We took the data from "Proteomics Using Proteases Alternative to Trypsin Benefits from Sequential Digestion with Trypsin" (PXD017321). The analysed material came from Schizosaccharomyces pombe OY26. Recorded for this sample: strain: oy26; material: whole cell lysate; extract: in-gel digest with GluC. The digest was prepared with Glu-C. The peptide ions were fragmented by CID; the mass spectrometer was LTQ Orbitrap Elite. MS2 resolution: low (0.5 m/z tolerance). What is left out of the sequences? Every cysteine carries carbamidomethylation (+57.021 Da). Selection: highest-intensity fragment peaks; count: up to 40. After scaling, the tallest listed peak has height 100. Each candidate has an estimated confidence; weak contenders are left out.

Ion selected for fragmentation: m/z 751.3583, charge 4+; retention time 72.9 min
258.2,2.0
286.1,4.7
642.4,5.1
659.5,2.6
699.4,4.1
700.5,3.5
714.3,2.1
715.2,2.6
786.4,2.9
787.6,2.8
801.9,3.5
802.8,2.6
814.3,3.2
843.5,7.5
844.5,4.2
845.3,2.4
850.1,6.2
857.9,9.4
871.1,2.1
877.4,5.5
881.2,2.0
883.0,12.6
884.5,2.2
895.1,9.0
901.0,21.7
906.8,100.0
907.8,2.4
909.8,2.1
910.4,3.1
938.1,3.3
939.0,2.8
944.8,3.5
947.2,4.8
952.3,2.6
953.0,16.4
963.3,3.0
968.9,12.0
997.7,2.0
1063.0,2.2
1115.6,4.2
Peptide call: VWAVNNGHMTPSGHNWVSGQGSGPRIQE
Match confidence: 99%
PTMs: none
Molecular formula: C129H192N42O40S
Theoretical neutral mass: 3001.4002 Da
Precursor error: +1.3 ppm
Explained intensity: 61%
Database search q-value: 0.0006
Protein: Elongation factor 3 (tef3, O94489)
Location: 970-997
Taxon: Schizosaccharomyces pombe
Precursor neutral mass: 3001.404 Da
Identified fragments:
642.4 → y5
699.4 → y6
786.4 → y7
843.5 → y8
1115.6 → y11
947.2 → y18++
1063.0 → y20++
883.0 → y25+++
906.8 → y26+++
968.9 → y27+++
286.1 → b2
801.9 → b15++
895.1 → b16++
258.2 → a2
844.5 → y8 isotope